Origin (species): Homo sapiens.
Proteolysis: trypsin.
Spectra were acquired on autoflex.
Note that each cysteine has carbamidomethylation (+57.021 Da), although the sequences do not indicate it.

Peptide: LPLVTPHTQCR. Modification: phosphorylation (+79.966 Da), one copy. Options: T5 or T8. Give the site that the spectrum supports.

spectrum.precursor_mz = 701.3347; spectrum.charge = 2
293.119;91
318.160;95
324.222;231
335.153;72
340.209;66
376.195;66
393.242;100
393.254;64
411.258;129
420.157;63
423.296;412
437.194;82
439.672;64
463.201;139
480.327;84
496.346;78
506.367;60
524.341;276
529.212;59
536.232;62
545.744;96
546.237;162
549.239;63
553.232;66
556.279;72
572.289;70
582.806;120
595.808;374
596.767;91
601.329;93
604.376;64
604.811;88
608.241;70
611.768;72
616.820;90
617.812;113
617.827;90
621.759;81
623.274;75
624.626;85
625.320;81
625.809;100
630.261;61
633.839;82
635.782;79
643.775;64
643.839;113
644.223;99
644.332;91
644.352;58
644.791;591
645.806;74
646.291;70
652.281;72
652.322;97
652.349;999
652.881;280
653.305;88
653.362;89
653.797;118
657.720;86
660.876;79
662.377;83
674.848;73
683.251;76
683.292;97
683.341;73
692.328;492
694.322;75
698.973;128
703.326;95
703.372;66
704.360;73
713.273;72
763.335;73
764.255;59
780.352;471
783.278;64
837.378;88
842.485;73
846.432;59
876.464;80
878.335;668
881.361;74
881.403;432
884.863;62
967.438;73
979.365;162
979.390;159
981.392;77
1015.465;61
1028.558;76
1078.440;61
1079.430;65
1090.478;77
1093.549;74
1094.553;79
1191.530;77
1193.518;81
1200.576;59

For b5 at 524.341, y4 at 644.223 and y6 at 878.335, T8 gives a match and placement on T5 gives none. T8 is the site: LPLVTPHT[Phospho]QCR.

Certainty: high
Fragment assignments: y2 at 335.153 | y3 at 463.201 | y4 at 644.223 | y6 at 878.335 | y6(2+) at 439.672 | y7 at 979.390 | y8 at 1078.440 | y9 at 1191.530 | y10(2+) at 644.791 | b3 at 324.222 | b4 at 423.296 | b5 at 524.341 | y4-H3PO4 at 546.237 | y5-H3PO4 at 683.292 | y5-NH3 at 764.255 | y6-H3PO4 at 780.352 | y7-H3PO4 at 881.403 | y9-H3PO4 at 1093.549 | y10-H3PO4(2+) at 595.808 | y10-H2O(2+) at 635.782 | a5 at 496.346 | p-H3PO4(2+) at 652.349 | p-H2O(2+) at 692.328 | int(PLVT) at 411.258 | y9-H3PO4+i at 1094.553